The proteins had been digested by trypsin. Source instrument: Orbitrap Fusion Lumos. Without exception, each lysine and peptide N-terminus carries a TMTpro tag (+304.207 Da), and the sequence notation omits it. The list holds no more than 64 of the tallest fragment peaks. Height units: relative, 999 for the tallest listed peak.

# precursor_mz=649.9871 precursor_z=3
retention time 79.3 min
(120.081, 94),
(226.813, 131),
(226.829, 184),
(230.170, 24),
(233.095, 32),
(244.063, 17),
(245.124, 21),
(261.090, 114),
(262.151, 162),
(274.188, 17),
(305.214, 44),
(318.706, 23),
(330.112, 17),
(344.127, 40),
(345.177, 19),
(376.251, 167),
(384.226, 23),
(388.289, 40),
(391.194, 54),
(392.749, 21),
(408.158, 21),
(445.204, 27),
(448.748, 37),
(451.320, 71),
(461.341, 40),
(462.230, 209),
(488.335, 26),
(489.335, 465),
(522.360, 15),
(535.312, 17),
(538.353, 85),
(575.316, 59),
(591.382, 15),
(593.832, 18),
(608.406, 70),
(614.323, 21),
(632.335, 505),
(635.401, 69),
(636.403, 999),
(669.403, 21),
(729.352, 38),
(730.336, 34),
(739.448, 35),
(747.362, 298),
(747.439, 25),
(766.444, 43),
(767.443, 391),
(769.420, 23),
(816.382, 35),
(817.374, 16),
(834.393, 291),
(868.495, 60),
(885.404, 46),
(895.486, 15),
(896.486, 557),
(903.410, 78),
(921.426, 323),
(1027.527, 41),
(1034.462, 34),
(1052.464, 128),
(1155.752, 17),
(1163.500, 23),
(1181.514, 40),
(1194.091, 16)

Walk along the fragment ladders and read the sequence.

Precursor neutral mass is 1946.939 Da (m/z 649.9871, charge state 3+).

Here is the y series, read from the C-terminus and starting from water plus a proton (19.018):
y2 262.151: +243.133 = a gap (could be R + S, in either order)
y3 391.194: +129.043 = E
y4 462.230: +71.036 = A
y5 575.316: +113.086 = L/I
y6 632.335: +57.019 = G
y7 747.362: +115.027 = possibly D
y8 834.393: +87.031 = S
y9 921.426: +87.033 = S
y10 1052.464: +131.038 = M
y11 1181.514: +129.050 = E
Between the last y ion and the whole peptide (MH+): 766.43 = an unassigned stretch

With a proton (1.007) as the starting point, the b ladder from the N-terminus reads:
b1 376.251: +375.244 = A with the terminal +304.21
b2 489.335: +113.084 = L/I
b3 636.403: +147.068 = F
b4 767.443: +131.040 = M
b5 896.486: +129.043 = E
b6 1027.527: +131.041 = M

That gives ALFMEMSS{115.027}GLAE{243.133}; these steps do not settle the rest. I and L are not distinguished.

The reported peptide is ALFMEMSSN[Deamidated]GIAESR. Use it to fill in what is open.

N[Deamidated] weighs 115.027, for the gap of 115.027.
SR weighs 243.133, for the gap of 243.133.
The whole peptide comes to 1946.940 Da, against 1946.939 measured.

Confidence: 99%
Peak annotations: y2 (262.15); y3 (391.19); y4 (462.23); y5 (575.32); y6 (632.34); y7 (747.36); y8 (834.39); y9 (921.43); y10 (1052.46); y11 (1181.51); b1 (376.25); b2 (489.34); b3 (636.40); b4 (767.44); b5 (896.49); b6 (1027.53); y2-NH3 (245.12); y4-NH3 (445.20); y6-H2O (614.32); y7-H2O (729.35); y7-NH3 (730.34); y8-H2O (816.38); y8-NH3 (817.37); y9-H2O (903.41); y10-H2O (1034.46); y11-H2O (1163.50); a2 (461.34); a3 (608.41); a4 (739.45); a5 (868.50); internal ME-CO (233.10); internal ME (261.09); internal FME (408.16); immonium F (120.08); intact tag (305.21)